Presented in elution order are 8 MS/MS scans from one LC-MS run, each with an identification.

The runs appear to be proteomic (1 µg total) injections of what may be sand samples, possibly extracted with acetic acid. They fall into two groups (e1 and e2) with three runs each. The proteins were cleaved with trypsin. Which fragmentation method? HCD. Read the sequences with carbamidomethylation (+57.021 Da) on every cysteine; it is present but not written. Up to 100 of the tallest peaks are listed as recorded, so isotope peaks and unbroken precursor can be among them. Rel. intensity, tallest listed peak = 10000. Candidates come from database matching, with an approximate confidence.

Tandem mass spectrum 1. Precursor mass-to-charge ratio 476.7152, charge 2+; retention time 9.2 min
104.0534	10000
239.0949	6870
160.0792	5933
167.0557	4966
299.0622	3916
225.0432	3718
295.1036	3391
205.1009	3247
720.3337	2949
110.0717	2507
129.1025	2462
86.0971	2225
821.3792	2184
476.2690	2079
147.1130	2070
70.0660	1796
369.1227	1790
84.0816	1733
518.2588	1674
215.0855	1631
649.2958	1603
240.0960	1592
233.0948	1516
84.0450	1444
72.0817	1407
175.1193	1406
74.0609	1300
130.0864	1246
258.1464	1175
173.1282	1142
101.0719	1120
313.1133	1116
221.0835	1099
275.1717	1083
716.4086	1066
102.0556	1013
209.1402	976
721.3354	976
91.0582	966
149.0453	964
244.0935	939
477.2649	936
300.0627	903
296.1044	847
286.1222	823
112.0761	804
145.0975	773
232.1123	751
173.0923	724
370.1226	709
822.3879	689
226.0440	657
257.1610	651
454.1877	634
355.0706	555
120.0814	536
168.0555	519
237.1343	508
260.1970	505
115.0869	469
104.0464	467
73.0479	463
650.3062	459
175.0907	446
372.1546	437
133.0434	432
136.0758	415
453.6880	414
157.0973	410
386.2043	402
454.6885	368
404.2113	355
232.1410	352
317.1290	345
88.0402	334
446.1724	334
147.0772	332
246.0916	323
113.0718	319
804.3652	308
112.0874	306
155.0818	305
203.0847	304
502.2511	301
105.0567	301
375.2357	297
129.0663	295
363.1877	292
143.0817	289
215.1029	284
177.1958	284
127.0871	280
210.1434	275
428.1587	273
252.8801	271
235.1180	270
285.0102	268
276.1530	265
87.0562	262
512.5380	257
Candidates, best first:
* MTAMNEQK: firm
Theoretical neutral mass: 951.4154 Da
Precursor mass error: +0.5 ppm
Bonds covered: 7 of 7
Precursor neutral mass: 951.416 Da
Matched peaks:
mz,ion
74.0609,T immonium
84.0450,E-18 immonium
84.0816,K-17 immonium
87.0562,N immonium
101.0719,Q immonium
102.0556,E immonium
104.0534,M immonium
105.0567,M immonium iso1
129.1025,y1-18
130.0864,y1-17
147.1130,y1
205.1009,a2
215.0855,b2-18
233.0948,b2
257.1610,y2-18
258.1464,y2-17
275.1717,y2
286.1222,b3-18
317.1290,int. AMN
386.2043,y3-18
404.2113,y3
446.1724,int. AMNE
518.2588,y4
649.2958,y5
720.3337,y6
721.3354,y6 iso1
804.3652,y7-17
821.3792,y7
822.3879,y7 iso1

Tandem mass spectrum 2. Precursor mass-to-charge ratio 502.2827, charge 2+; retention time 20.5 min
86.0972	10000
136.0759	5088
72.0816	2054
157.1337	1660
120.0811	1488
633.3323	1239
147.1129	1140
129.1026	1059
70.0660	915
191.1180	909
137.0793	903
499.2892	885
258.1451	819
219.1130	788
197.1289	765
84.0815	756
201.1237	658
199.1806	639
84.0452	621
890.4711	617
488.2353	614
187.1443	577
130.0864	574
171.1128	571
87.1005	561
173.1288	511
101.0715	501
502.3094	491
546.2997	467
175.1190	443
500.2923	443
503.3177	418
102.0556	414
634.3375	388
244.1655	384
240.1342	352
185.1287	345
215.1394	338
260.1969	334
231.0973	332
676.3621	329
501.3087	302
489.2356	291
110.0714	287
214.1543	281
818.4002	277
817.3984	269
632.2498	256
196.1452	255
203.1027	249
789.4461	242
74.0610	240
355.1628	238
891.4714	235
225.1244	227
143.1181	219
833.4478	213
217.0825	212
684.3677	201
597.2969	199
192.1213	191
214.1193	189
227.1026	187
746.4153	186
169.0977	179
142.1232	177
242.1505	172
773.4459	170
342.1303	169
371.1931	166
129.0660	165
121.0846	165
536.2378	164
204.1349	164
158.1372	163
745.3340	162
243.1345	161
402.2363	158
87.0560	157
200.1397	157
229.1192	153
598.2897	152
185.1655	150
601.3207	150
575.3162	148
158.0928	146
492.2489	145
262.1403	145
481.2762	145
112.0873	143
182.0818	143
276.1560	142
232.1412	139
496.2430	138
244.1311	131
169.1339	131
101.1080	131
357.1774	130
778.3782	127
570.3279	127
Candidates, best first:
* LGSLSSQVGR: good
Theoretical neutral mass: 1002.5458 Da
Precursor mass error: +5.0 ppm
Bonds covered: 7 of 9
Precursor neutral mass: 1002.551 Da
Matched peaks:
mz,ion
72.0816,V immonium
84.0452,Q-17 immonium
86.0972,L/I immonium
87.1005,L/I immonium iso1
101.0715,Q immonium
112.0873,R-17 immonium
143.1181,a2
158.0928,y1-17
171.1128,b2
175.1190,y1
232.1412,y2
240.1342,b3-18
258.1451,b3
546.2997,y5
633.3323,y6
634.3375,y6 iso1
746.4153,y7
833.4478,y8
890.4711,y9
891.4714,y9 iso1

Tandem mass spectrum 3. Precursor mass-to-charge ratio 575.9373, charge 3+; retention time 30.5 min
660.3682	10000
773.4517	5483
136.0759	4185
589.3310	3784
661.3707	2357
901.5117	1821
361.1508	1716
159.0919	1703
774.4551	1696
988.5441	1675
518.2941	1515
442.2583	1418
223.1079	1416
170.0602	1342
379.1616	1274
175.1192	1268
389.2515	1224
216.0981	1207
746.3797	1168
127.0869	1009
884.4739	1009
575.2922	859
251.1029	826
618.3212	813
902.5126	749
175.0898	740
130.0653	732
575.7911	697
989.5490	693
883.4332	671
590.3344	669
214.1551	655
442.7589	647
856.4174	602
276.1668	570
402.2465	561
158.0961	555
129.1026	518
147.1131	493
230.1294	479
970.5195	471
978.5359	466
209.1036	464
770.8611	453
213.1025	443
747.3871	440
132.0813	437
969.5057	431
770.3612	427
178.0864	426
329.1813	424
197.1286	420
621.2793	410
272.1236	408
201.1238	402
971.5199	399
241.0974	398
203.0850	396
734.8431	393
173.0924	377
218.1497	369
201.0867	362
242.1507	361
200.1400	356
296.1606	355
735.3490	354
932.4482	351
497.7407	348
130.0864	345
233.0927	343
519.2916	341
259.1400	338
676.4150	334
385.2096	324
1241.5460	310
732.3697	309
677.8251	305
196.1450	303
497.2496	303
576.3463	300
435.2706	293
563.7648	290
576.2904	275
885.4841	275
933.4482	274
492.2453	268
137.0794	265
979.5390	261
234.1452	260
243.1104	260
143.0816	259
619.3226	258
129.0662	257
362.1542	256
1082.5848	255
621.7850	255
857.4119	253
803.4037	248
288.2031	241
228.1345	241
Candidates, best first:
* WANLDDQHQTDNLR: good
Theoretical neutral mass: 1724.7867 Da
Precursor mass error: +2.0 ppm
Bonds covered: 12 of 13
Precursor neutral mass: 1724.790 Da
Matched peaks:
mz,ion
159.0919,W immonium
175.1192,y1
230.1294,a2
259.1400,y4^2
288.2031,y2
402.2465,y3
497.2496,y8-18^2
497.7407,y8-17^2
563.7648,y9^2
618.3212,y5
619.3226,y5 iso1
621.2793,y10^2
621.7850,y10^2 iso1
677.8251,y11^2
734.8431,y12^2
735.3490,y12^2 iso1
746.3797,y6
747.3871,y6 iso1
770.3612,y13^2
770.8611,y13^2 iso1
883.4332,y7
1241.5460,y10
Probably mixed in: YSQIAAEITR, charge 2, m/z 576.31; its peaks: b2 251.1029, y2 276.1668, b3 379.1616, y3 389.2515, b4 492.2453, y4 518.2941, y5 589.3310, y6 660.3682, y7 773.4517, y8 901.5117, y9 988.5441

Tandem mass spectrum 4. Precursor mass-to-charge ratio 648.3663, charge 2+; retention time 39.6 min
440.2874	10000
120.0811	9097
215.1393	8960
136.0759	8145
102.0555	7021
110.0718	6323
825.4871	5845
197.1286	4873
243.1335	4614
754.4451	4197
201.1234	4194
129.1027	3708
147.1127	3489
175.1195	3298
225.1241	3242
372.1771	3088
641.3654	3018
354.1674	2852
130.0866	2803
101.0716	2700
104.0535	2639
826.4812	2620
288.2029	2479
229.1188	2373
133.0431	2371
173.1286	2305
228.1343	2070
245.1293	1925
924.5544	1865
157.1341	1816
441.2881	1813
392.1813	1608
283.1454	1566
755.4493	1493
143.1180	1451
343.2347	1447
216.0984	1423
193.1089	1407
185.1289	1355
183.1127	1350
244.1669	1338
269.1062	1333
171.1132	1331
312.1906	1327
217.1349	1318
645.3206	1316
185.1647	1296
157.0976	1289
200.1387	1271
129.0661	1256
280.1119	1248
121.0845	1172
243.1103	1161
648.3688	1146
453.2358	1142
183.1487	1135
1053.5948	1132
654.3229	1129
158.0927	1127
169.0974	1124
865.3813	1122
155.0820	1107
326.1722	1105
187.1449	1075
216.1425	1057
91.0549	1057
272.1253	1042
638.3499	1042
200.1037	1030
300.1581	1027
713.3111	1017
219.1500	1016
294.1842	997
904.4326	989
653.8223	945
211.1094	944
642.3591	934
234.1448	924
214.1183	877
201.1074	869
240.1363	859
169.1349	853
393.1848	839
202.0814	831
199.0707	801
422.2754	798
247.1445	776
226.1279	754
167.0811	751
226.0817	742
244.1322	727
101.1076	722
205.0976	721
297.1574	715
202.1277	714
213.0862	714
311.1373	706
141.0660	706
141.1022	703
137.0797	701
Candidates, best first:
* ELEVALSNPPVK: firm
Theoretical neutral mass: 1294.7133 Da
Precursor mass error: +3.7 ppm
Bonds covered: 8 of 11
Precursor neutral mass: 1294.718 Da
Matched peaks:
mz,ion
101.1076,K immonium
102.0555,a1
129.1027,y1-18
130.0866,y1-17
147.1127,y1
215.1393,a2
216.1425,a2 iso1
225.1241,b2-18
226.1279,b2-18 iso1
243.1335,b2
294.1842,int. PPV
300.1581,int. EVA
343.2347,y3
354.1674,b3-18
372.1771,b3
422.2754,y4-18
440.2874,y4
441.2881,y4 iso1
453.2358,b4-18
641.3654,y6
648.3688,prec^2
754.4451,y7
755.4493,y7 iso1
825.4871,y8
924.5544,y9
1053.5948,y10

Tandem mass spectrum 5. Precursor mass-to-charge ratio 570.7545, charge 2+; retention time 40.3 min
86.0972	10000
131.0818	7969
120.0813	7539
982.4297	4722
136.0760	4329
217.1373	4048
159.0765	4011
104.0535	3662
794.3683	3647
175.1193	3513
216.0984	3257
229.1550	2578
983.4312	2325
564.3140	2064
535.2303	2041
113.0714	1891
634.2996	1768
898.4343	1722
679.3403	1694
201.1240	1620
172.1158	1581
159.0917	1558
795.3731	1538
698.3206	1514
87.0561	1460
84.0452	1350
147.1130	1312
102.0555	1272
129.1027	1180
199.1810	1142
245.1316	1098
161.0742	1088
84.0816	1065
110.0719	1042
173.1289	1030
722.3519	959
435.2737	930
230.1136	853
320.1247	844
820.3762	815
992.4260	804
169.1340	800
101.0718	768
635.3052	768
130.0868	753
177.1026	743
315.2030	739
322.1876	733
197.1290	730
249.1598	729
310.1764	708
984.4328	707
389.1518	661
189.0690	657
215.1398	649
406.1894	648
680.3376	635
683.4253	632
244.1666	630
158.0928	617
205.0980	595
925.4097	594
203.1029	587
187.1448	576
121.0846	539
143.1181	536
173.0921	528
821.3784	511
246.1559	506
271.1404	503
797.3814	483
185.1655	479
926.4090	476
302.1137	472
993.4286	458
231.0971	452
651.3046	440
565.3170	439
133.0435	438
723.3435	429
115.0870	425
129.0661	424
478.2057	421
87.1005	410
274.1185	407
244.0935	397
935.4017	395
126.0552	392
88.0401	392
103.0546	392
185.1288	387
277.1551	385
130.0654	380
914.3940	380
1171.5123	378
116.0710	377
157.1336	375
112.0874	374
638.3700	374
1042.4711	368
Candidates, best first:
* SAGMDDELFR: firm
Theoretical neutral mass: 1139.4917 Da
Precursor mass error: +2.4 ppm
Bonds covered: 8 of 9
Precursor neutral mass: 1139.494 Da
Matched peaks:
mz,ion
84.0452,E-18 immonium
86.0972,L/I immonium
87.1005,L/I immonium iso1
88.0401,D immonium
101.0718,int. AG-28
102.0555,E immonium
104.0535,M immonium
112.0874,R-17 immonium
120.0813,F immonium
121.0846,F immonium iso1
129.0661,int. AG
131.0818,a2
158.0928,y1-17
159.0765,b2
161.0742,int. GM-28
175.1193,y1
189.0690,int. GM
216.0984,b3
322.1876,y2
435.2737,y3
564.3140,y4
565.3170,y4 iso1
679.3403,y5
680.3376,y5 iso1
794.3683,y6
795.3731,y6 iso1
925.4097,y7
926.4090,y7 iso1
982.4297,y8
983.4312,y8 iso1
984.4328,y8 iso2

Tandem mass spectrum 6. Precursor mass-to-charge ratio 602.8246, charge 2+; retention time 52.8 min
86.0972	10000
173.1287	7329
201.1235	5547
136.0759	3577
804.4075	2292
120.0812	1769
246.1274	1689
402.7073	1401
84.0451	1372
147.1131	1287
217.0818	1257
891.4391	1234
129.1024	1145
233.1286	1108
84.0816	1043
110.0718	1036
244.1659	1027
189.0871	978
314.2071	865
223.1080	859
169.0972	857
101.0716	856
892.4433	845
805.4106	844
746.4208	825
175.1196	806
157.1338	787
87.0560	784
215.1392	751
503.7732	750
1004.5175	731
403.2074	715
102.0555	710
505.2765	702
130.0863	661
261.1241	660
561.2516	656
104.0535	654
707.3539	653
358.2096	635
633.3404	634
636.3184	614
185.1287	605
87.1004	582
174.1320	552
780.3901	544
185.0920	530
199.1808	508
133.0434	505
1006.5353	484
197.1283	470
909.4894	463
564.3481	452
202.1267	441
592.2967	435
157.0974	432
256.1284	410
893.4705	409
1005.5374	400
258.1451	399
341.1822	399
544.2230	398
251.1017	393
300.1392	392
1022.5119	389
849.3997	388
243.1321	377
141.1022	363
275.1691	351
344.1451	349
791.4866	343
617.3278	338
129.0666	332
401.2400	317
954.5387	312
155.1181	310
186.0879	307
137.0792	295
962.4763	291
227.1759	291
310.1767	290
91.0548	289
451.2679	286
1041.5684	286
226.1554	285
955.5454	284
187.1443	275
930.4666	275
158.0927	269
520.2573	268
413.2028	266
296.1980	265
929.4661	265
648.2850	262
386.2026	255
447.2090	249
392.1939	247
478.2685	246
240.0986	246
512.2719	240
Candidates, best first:
* YSYNLLIYR: firm
Theoretical neutral mass: 1203.6288 Da
Precursor mass error: +4.8 ppm
Bonds covered: 6 of 8
Precursor neutral mass: 1203.635 Da
Matched peaks:
mz,ion
86.0972,L/I immonium
87.0560,N immonium
87.1004,L/I immonium iso1
136.0759,Y immonium
137.0792,Y immonium iso1
158.0927,y1-17
175.1196,y1
223.1080,a2
251.1017,b2
451.2679,y3
564.3481,y4
791.4866,y6
954.5387,y7
955.5454,y7 iso1
1041.5684,y8

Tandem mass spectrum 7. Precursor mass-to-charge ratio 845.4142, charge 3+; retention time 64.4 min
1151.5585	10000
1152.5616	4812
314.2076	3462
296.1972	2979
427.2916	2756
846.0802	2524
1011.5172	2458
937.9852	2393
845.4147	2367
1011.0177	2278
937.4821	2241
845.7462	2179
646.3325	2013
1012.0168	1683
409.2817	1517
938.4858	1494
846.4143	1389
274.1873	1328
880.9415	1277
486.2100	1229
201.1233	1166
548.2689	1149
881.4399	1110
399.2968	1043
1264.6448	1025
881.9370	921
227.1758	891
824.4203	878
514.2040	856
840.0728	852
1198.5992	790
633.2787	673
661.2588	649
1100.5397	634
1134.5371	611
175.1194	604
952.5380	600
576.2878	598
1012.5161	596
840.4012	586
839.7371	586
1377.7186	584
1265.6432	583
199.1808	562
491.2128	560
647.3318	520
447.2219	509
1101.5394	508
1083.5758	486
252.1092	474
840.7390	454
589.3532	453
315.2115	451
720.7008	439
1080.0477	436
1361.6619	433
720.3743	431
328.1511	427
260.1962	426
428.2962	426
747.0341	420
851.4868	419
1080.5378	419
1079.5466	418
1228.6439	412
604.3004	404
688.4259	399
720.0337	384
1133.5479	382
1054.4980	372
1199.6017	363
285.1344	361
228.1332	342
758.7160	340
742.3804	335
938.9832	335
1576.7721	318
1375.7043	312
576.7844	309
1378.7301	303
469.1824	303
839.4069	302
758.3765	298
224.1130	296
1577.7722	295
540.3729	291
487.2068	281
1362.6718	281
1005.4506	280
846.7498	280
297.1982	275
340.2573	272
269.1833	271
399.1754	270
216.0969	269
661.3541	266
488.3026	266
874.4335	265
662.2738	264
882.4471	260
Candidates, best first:
* FDNHFINYLNRPEIDGWEVR: firm
Theoretical neutral mass: 2533.2139 Da
Precursor mass error: +2.7 ppm
Bonds covered: 10 of 19
Precursor neutral mass: 2533.221 Da
Matched peaks:
mz,ion
175.1194,y1
274.1873,y2
399.1754,int. NHF
486.2100,a4
514.2040,b4
646.3325,y5
647.3318,y5 iso1
720.0337,y17^3
720.3743,y17^3 iso1
742.3804,y12^2
839.4069,prec-18^3
839.7371,prec-17^3
840.0728,prec-17^3 iso1
840.4012,prec-17^3 iso2
840.7390,prec-17^3 iso3
845.4147,prec^3
845.7462,prec^3 iso1
846.0802,prec^3 iso2
846.4143,prec^3 iso3
874.4335,y7
880.9415,y14^2
881.4399,y14^2 iso1
881.9370,y14^2 iso2
937.4821,y15^2
937.9852,y15^2 iso1
938.4858,y15^2 iso2
938.9832,y15^2 iso3
1011.0177,y16^2
1011.5172,y16^2 iso1
1012.0168,y16^2 iso2
1012.5161,y16^2 iso3
1079.5466,y17^2
1080.0477,y17^2 iso1
1100.5397,y9
1101.5394,y9 iso1
Probably mixed in: IGGTYDMTYVTLDIK, charge 2, m/z 845.43; its peaks: b3 228.1332, y2 260.1962, y5 589.3532, y6 688.4259, y7 851.4868, y8 952.5380, y9 1083.5758, y10 1198.5992, y11 1361.6619

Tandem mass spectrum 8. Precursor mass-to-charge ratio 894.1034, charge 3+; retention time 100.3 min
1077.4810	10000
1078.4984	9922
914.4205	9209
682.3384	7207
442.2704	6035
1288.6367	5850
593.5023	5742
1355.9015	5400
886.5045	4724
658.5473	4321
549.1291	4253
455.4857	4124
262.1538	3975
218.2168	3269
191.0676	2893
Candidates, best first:
* AGSILIGTSPEFDMALYTMCFLSR: good
Theoretical neutral mass: 2679.2747 Da
Precursor mass error: +5.1 ppm
Bonds covered: 6 of 23
Precursor neutral mass: 2679.288 Da
Matched peaks:
mz,ion
262.1538,y2
442.2704,b5
682.3384,y5
914.4205,y7
1077.4810,y8
1288.6367,b13